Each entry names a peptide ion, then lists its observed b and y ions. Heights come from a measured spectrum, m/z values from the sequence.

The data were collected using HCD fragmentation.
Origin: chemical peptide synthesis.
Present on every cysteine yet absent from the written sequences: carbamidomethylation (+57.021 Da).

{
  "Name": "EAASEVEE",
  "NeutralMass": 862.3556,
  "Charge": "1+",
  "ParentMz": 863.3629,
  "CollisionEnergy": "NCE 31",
  "data": [[488.199,100,"b5"],[359.156,53,"b4"],[272.124,50,"b3"],[587.267,48,"b6"],[201.087,45,"b2"],[277.103,32,"y2"],[376.171,19,"y3"],[148.060,15,"y1"]]
}

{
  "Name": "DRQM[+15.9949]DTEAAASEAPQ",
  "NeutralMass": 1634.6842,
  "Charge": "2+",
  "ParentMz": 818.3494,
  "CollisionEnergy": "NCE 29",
  "data": [[244.129,100,"y2"],[1392.570,40,"b13"],[315.166,11,"y3"],[1321.532,11,"b12"],[517.714,9,"b9++"],[147.076,7,"y1"],[553.233,7,"b10++"],[1105.458,7,"b10"],[482.195,6,"b8++"],[1034.421,6,"b9"],[1364.563,6,"y13"],[963.384,4,"b8"],[892.346,3,"b7"],[596.749,2,"b11++"],[662.256,2,"b5"],[1192.490,2,"b11"],[661.270,1,"b12++"]]
}

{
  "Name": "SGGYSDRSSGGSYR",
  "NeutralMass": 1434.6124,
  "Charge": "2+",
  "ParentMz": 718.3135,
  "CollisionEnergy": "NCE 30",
  "data": [[435.215,100,"y8++"],[175.119,33,"y1"],[713.321,20,"y7"],[1261.508,14,"b13"],[1098.445,11,"b12"],[723.306,10,"b7"],[626.289,8,"y6"],[646.287,8,"y12++"],[202.082,7,"b3"],[539.257,7,"y5"],[1011.413,7,"b11"],[492.728,4,"y9++"],[145.061,3,"b2"],[338.182,3,"y2"],[365.146,3,"b4"],[536.244,3,"y10++"],[810.338,3,"b8"],[954.391,3,"b10"],[897.370,2,"b9"]]
}

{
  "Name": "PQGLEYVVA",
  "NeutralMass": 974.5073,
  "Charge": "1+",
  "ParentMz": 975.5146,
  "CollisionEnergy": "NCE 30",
  "data": [[688.330,100,"b6"],[525.267,97,"b5"],[396.224,85,"b4"],[283.140,82,"b3"],[226.119,74,"b2"],[787.398,72,"b7"],[886.467,18,"b8"],[189.123,3,"y2"],[451.255,3,"y4"],[288.192,2,"y3"]]
}

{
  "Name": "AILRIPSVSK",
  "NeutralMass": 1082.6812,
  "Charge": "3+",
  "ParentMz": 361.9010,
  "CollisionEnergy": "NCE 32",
  "data": [[234.145,100,"y2"],[147.113,70,"y1"],[450.287,62,"y8++"],[454.314,33,"b4"],[185.128,22,"b2"],[517.298,20,"y5"],[420.245,16,"y4"],[333.213,10,"y3"],[227.660,8,"b4++"],[506.829,7,"y9++"],[259.153,6,"y5++"],[630.382,6,"y6"],[393.745,5,"y7++"],[786.483,3,"y7"],[298.213,2,"b3"]]
}

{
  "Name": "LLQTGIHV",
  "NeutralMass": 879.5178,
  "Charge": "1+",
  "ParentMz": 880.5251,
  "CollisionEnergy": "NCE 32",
  "data": [[255.145,100,"y2"],[526.298,23,"y5"],[763.446,23,"b7"],[513.303,17,"b5"],[425.251,14,"y4"],[368.229,10,"y3"],[626.387,9,"b6"],[355.234,7,"b3"],[654.357,7,"y6"],[767.441,6,"y7"],[227.175,4,"b2"]]
}

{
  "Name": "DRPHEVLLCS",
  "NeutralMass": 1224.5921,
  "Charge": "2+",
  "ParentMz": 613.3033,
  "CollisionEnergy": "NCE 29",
  "data": [[424.225,100,"b7++"],[266.081,85,"y2"],[960.526,69,"b8"],[367.683,67,"b6++"],[847.442,51,"b7"],[480.767,41,"b8++"],[734.358,30,"b6"],[560.782,22,"b9++"],[318.148,18,"b5++"],[379.165,14,"y3"],[635.290,13,"b5"],[506.247,10,"b4"],[106.050,8,"y1"],[272.135,7,"b2"],[492.249,5,"y4"],[591.317,5,"y5"],[555.790,4,"y9++"],[954.471,2,"y8"],[1120.557,2,"b9"]]
}

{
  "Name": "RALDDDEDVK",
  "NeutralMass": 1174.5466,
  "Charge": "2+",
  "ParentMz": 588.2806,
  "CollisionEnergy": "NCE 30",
  "data": [[930.380,100,"b8"],[246.181,54,"y2"],[147.113,27,"y1"],[1029.448,20,"b9"],[686.310,17,"b6"],[456.257,10,"b4"],[571.283,10,"b5"],[490.251,9,"y4"],[815.353,8,"b7"],[605.278,5,"y5"],[720.305,5,"y6"],[361.208,4,"y3"],[341.230,2,"b3"],[465.694,2,"b8++"],[1019.453,2,"y9"],[948.416,1,"y8"]]
}

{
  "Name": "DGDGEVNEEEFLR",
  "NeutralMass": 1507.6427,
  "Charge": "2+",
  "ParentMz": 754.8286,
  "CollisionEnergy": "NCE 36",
  "data": [[936.442,100,"y7"],[1035.510,79,"y8"],[173.056,37,"b2"],[175.119,37,"y1"],[693.357,36,"y5"],[822.399,32,"y6"],[564.314,28,"y4"],[435.271,26,"y3"],[288.083,21,"b3"],[1221.575,19,"y10"],[474.147,14,"b5"],[345.104,13,"b4"],[288.203,12,"y2"],[1164.553,12,"y9"],[1336.602,3,"y11"]]
}

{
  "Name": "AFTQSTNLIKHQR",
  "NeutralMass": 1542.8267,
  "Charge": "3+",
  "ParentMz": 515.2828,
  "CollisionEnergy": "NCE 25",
  "data": [[663.368,100,"y11++"],[548.815,25,"y9++"],[612.844,23,"y10++"],[219.113,12,"b2"],[505.299,4,"y8++"],[736.902,4,"y12++"],[320.160,3,"b3"],[440.236,3,"y3"],[568.331,3,"y4"],[681.415,1,"y5"]]
}

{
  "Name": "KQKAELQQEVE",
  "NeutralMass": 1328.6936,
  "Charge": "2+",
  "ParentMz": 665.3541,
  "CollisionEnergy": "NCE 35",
  "data": [[148.060,100,"y1"],[247.129,40,"y2"],[542.293,36,"b9++"],[826.478,26,"b7"],[1083.579,24,"b9"],[477.772,22,"b8++"],[591.828,16,"b10++"],[698.420,16,"b6"],[585.336,14,"b5"],[257.161,12,"b2"],[601.307,12,"y10++"],[413.743,10,"b7++"],[504.230,10,"y4"],[954.537,10,"b8"],[456.293,8,"b4"],[1073.547,8,"y9"]]
}

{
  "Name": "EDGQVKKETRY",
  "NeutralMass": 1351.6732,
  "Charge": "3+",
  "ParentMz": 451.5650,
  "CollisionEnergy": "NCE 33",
  "data": [[568.273,100,"y4"],[696.367,98,"y5"],[554.809,96,"y9++"],[439.230,73,"y3"],[612.323,68,"y10++"],[412.735,62,"y6++"],[462.269,52,"y7++"],[824.462,34,"y6"],[348.687,16,"y5++"],[923.531,16,"y7"],[586.307,13,"b10++"],[338.182,8,"y2"],[526.298,6,"y8++"],[182.081,4,"y1"],[245.077,4,"b2"]]
}